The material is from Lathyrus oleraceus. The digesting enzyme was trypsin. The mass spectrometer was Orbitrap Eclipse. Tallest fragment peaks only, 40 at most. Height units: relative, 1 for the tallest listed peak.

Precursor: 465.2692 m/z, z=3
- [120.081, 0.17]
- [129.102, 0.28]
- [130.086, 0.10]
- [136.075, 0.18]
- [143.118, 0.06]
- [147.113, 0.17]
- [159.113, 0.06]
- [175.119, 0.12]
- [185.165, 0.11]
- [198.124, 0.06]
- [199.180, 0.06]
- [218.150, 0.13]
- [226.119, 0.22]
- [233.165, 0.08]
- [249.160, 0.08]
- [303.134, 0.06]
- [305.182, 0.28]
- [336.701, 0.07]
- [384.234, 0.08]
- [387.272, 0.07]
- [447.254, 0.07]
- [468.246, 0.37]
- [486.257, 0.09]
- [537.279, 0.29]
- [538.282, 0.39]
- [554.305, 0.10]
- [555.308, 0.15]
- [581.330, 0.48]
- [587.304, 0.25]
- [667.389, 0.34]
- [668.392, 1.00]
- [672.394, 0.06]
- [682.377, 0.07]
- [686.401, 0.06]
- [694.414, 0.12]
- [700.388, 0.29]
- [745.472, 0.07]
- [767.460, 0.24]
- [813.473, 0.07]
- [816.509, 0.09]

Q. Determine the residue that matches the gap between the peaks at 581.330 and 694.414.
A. Gap 113.084: leucine or isoleucine (L/I), residue mass 113.084.

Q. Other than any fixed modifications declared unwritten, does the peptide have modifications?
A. No modifications to list.

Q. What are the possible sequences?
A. LTKEDIILYSAK
Confidence: almost certain, 99%

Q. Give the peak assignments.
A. 147.11 -> y1; 218.15 -> y2; 305.18 -> y3; 468.25 -> y4; 581.33 -> y5; 694.41 -> y6; 587.30 -> b5; 700.39 -> b6; 813.47 -> b7; 129.10 -> y1-H2O; 130.09 -> y1-NH3; 682.38 -> b6-H2O; 672.39 -> a6; 486.26 -> KEDI internal; 136.08 -> imm(Y)

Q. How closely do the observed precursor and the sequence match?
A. Calculated m/z 465.2694 implies an error of -0.5 ppm.